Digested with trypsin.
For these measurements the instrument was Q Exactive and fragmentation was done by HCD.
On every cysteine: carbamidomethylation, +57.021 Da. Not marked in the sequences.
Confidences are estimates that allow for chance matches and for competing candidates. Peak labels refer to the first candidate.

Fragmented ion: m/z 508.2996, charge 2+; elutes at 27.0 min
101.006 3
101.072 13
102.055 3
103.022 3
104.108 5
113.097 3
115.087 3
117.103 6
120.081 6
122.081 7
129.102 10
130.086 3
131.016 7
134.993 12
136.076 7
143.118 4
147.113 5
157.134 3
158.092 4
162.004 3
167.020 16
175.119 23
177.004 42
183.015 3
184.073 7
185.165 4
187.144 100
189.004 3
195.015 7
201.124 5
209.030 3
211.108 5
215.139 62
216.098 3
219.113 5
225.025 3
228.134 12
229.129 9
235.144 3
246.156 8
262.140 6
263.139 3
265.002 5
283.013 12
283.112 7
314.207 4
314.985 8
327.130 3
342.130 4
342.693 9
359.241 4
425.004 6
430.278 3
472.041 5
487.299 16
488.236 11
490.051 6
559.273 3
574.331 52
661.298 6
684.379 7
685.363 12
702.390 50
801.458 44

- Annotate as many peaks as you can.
  175.119 → y1 +R
246.156 → y2 +A
359.241 → y3 +I
430.278 → y4 +A
487.299 → y5 +G
574.331 → y6 +S
702.390 → y7 +Q
801.458 → y8 +V
215.139 → b2 +TL
314.207 → b3 +V
158.092 → y1-NH3
229.129 → y2-NH3
684.379 → y7-H2O
685.363 → y7-NH3
342.693 → y7-H2O++
187.144 → a2
216.098 → internal-QS
228.134 → internal-VQ
101.072 → imm. Q

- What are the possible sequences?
    TLVQSGAIAR - 99%